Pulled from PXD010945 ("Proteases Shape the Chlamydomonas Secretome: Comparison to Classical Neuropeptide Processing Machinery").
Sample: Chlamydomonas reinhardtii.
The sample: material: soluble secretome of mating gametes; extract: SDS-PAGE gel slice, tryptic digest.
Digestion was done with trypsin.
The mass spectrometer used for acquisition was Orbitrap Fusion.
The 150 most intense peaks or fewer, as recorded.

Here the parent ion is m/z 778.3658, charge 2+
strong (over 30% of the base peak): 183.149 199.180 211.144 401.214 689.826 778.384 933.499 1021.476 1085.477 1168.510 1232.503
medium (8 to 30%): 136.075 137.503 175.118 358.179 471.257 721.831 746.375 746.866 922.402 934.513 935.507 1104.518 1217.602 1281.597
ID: LPIM[+15.9949]YTM[+15.9949]SWPER
Probability: 0.99
Modifications: oxidation on M4 and oxidation on M7
Molecular formula: C70H106N16O20S2
Monoisotopic mass: 1554.7211 Da
Mass error: -2.6 ppm
Share of listed intensity explained: 69%
Bond coverage: 7 of 11
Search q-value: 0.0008
Source protein: 1-deoxy-D-xylulose-5-phosphate reductoisomerase (CHLRE_12g546050v5, A0A2K3D6J2)
Observed mass: 1554.717 Da
Peak labels: immonium Y = 136.075, y1 = 175.118, a2 = 183.149, b2 = 211.144, int(PIM[+15.9949]) = 358.179, y3 = 401.214, b4 = 471.257, y11-CH4SO(2+) = 689.826, y11(2+) = 721.831, y7 = 922.402, y8-CH4SO = 1021.476, y8 = 1085.477, y9-CH4SO = 1168.510, y9 = 1232.503, y10-CH4SO = 1281.597